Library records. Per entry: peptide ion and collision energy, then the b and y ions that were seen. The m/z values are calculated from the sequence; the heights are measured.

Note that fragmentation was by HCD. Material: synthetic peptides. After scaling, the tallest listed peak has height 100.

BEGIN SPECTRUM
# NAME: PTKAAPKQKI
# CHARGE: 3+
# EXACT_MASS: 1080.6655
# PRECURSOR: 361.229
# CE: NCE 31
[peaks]
132.102 / 26% <y1>
199.108 / 34% <b2>
260.197 / 29% <y2>
307.205 / 23% <y5++>
327.203 / 18% <b3>
347.716 / 19% <b7++>
378.242 / 14% <y7++>
388.255 / 25% <y3>
398.240 / 28% <b4>
442.290 / 18% <y8++>
469.277 / 21% <b5>
475.793 / 14% <b9++>
492.814 / 19% <y9++>
516.350 / 27% <y4>
613.403 / 100% <y5>
684.440 / 53% <y6>
755.477 / 38% <y7>
END SPECTRUM

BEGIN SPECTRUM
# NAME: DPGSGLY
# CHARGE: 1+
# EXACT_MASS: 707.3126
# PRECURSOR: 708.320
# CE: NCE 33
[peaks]
182.081 / 40% <y1>
213.087 / 38% <b2>
270.108 / 43% <b3>
295.165 / 11% <y2>
357.140 / 38% <b4>
414.162 / 95% <b5>
527.246 / 100% <b6>
593.293 / 21% <y6>
END SPECTRUM

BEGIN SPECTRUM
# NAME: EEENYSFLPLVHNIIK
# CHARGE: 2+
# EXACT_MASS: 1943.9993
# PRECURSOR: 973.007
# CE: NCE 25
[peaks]
147.113 / 6% <y1>
259.092 / 5% <b2>
260.197 / 8% <y2>
373.281 / 2% <y3>
388.135 / 5% <b3>
467.298 / 1% <y8++>
487.324 / 9% <y4>
502.178 / 7% <b4>
624.383 / 22% <y5>
665.241 / 15% <b5>
722.422 / 3% <y12++>
723.451 / 7% <y6>
752.273 / 6% <b6>
779.443 / 7% <y13++>
836.535 / 2% <y7>
843.412 / 2% <b14++>
843.964 / 9% <y14++>
899.342 / 7% <b7>
899.954 / 2% <b15++>
908.486 / 2% <y15++>
933.588 / 100% <y8>
1012.426 / 12% <b8>
1046.672 / 27% <y9>
1193.740 / 18% <y10>
1222.563 / 1% <b10>
1280.772 / 33% <y11>
1321.631 / 2% <b11>
1443.836 / 7% <y12>
1458.690 / 2% <b12>
1557.879 / 3% <y13>
1572.733 / 1% <b13>
1685.817 / 2% <b14>
1798.901 / 3% <b15>
END SPECTRUM

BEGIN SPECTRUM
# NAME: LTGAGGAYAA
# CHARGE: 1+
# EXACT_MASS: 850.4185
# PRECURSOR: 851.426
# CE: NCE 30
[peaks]
161.092 / 7% <y2>
215.139 / 13% <b2>
272.160 / 18% <b3>
324.155 / 30% <y3>
343.198 / 23% <b4>
395.193 / 6% <y4>
400.219 / 18% <b5>
457.241 / 24% <b6>
509.235 / 8% <y6>
528.278 / 100% <b7>
580.273 / 8% <y7>
637.294 / 18% <y8>
691.341 / 49% <b8>
762.378 / 32% <b9>
END SPECTRUM

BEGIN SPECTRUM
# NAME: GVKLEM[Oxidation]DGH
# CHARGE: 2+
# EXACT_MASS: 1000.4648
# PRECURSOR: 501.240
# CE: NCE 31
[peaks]
156.077 / 78% <y1>
157.097 / 10% <b2>
213.098 / 29% <y2>
285.192 / 7% <b3>
328.125 / 8% <y3>
398.276 / 26% <b4>
423.195 / 100% <y7++>
472.729 / 7% <y8++>
475.161 / 15% <y4>
527.319 / 6% <b5>
604.203 / 33% <y5>
717.287 / 68% <y6>
789.381 / 7% <b7>
845.382 / 23% <y7>
846.403 / 15% <b8>
END SPECTRUM

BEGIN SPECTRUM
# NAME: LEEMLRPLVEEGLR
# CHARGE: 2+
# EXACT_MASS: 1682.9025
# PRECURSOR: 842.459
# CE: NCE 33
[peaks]
175.119 / 61% <y1>
243.134 / 35% <b2>
288.203 / 4% <y2>
345.224 / 56% <y3>
372.177 / 36% <b3>
456.761 / 3% <y8++>
474.267 / 39% <y4>
503.217 / 17% <b4>
534.812 / 6% <y9++>
591.354 / 6% <y10++>
603.310 / 8% <y5>
656.874 / 40% <y11++>
702.378 / 8% <y6>
721.395 / 88% <y12++>
772.402 / 34% <b6>
785.917 / 4% <y13++>
815.462 / 4% <y7>
912.515 / 100% <y8>
982.539 / 5% <b8>
1081.607 / 7% <b9>
1210.650 / 30% <b10>
1339.693 / 25% <b11>
1396.714 / 14% <b12>
END SPECTRUM

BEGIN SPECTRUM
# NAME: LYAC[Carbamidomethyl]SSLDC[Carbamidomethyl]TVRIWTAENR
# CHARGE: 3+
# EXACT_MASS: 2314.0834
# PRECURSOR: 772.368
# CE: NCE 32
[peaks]
175.119 / 19% <y1>
277.155 / 37% <b2>
289.162 / 17% <y2>
348.192 / 8% <b3>
572.815 / 4% <y9++>
590.289 / 7% <y5>
703.354 / 44% <y11++>
760.867 / 10% <y12++>
776.369 / 7% <y6>
817.409 / 15% <y13++>
860.925 / 38% <y14++>
889.453 / 5% <y7>
904.441 / 64% <y15++>
984.457 / 58% <y16++>
1019.975 / 100% <y17++>
1101.507 / 15% <y18++>
END SPECTRUM

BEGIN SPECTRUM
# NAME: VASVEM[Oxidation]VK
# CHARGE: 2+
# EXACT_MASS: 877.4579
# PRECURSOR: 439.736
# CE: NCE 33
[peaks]
147.113 / 25% <y1>
171.113 / 65% <b2>
246.181 / 16% <y2>
258.145 / 30% <b3>
311.167 / 2% <y5++>
354.683 / 1% <y6++>
393.217 / 26% <y3>
522.259 / 52% <y4>
621.328 / 23% <y5>
708.360 / 100% <y6>
779.397 / 58% <y7>
END SPECTRUM